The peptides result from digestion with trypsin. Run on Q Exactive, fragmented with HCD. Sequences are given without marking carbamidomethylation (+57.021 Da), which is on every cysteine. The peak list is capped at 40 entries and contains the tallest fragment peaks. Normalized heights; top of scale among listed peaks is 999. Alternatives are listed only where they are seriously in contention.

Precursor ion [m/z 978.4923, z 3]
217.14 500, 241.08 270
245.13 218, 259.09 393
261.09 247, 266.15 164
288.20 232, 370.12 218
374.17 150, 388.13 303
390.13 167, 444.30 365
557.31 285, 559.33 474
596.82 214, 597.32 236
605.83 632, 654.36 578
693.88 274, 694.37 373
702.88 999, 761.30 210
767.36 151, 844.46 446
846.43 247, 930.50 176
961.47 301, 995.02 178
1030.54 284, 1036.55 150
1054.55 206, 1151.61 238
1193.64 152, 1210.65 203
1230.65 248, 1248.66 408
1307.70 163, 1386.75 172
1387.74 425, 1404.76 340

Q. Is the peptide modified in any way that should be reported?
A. No, none to report.

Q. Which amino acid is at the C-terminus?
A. Arginine (R).

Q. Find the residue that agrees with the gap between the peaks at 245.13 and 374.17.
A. The difference is 129.04, which corresponds to glutamate (E), residue mass 129.04.

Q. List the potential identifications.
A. IMEEEELAETAPSVPPPPQTIDDLRR [near certain, 99%]

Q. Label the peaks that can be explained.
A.
217.14: a2
241.08: EE-H2O internal
245.13: b2
259.09: EE internal
261.09: ME internal
370.12: EEE-H2O internal
374.17: b3
388.13: EEE internal
390.13: MEE internal
444.30: y3
557.31: y9++
559.33: y4
596.82: y10-H2O++
597.32: y10-NH3++
605.83: y10++
654.36: y11++
693.88: y12-H2O++
694.37: y12-NH3++
702.88: y12++
761.30: b6
844.46: y15++
930.50: y17++
995.02: y18++
1030.54: y19++
1151.61: y21++
1193.64: y10-NH3
1210.65: y10
1307.70: y11
1386.75: y12-H2O
1387.74: y12-NH3
1404.76: y12